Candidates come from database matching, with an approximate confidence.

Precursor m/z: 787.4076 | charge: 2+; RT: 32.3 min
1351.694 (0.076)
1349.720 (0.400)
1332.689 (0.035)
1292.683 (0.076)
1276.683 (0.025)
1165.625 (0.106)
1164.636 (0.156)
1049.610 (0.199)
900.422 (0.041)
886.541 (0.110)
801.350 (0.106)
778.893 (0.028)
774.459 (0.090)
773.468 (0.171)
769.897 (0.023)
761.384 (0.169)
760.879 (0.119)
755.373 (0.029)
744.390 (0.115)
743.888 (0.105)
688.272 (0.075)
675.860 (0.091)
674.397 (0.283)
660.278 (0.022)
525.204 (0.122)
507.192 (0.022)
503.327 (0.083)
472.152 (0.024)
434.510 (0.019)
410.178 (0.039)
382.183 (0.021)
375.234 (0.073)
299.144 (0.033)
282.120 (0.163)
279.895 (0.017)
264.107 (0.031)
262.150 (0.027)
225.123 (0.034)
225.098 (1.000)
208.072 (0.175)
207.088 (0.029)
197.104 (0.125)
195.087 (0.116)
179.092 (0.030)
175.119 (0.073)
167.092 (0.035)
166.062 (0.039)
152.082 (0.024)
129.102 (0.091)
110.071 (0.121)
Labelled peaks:
y1 +R: 175.12
y2 +S: 262.15
y3 +L: 375.23
y4 +K: 503.33
y6 +GN: 674.40
y7 +V: 773.47
y8 +L: 886.54
y9 +Y: 1049.61
y10 +D: 1164.64
y11 +Q: 1292.68
y12 +G: 1349.72
y13++ +H: 743.89
b2 +SH: 225.10
b3 +G: 282.12
b4 +Q: 410.18
b5 +D: 525.20
b6 +Y: 688.27
b7 +L: 801.35
b8 +V: 900.42
y12-NH3: 1332.69
b2-H2O: 207.09
b3-H2O: 264.11
b5-H2O: 507.19
a2: 197.10
a4: 382.18
prec-NH3++: 778.89
internal-HG-CO: 167.09
internal-HG: 195.09
imm(H): 110.07
y13++ isotope: 744.39
Peptide call: SHGQDYLVGNKLSR
Reliability: 99%
Chemical formula: C67H108N22O22
Theoretical neutral mass: 1572.8009 Da
Error: -0.1 ppm
Matched intensity: 76%
Backbone bonds with an ion: 12 of 13

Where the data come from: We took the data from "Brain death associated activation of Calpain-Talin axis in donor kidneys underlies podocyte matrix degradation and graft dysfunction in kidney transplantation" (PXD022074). Sample organism: Homo sapiens. Sample details: run type: fraction series; material: kidney cortex biopsy, pooled; fraction: gel slice 19. The protease used was trypsin. MS used: Q Exactive HF.